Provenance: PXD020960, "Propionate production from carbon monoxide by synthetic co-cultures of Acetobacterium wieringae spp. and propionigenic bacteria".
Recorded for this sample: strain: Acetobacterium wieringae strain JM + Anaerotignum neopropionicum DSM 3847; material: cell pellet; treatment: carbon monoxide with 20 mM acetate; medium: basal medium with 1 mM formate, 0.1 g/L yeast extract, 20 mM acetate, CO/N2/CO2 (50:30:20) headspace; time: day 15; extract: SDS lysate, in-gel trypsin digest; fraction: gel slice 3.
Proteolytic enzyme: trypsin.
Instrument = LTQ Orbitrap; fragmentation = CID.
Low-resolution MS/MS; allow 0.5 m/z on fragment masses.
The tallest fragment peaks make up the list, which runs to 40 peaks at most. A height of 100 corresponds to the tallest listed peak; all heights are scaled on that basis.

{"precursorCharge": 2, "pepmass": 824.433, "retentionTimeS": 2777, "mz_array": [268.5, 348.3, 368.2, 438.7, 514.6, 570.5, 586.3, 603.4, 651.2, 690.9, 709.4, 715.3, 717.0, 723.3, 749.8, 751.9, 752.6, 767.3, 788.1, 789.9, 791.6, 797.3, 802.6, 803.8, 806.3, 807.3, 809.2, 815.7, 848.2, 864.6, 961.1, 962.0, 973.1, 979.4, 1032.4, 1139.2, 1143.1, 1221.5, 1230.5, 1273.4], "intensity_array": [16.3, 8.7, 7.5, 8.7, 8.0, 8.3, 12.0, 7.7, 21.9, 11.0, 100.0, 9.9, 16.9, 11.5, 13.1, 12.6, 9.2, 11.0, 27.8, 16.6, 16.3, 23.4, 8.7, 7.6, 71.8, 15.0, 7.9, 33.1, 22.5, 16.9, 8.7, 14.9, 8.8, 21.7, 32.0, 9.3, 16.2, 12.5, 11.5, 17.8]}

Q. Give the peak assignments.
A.
- 979.4: y8
- 1221.5: y10
- 709.4: y12²⁺
- 1032.4: b9
- 1273.4: b11
- 651.2: b6-H2O
- 815.7: prec-H2O²⁺

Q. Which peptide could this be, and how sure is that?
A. {"ETPVELDFTQIDKI": "secure"}

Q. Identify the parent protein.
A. Transcription termination/antitermination protein NusG (nusG, A0A136WBP7, Anaerotignum neopropionicum), residues 171 to 184.

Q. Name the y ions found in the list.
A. y8, y10 and y12.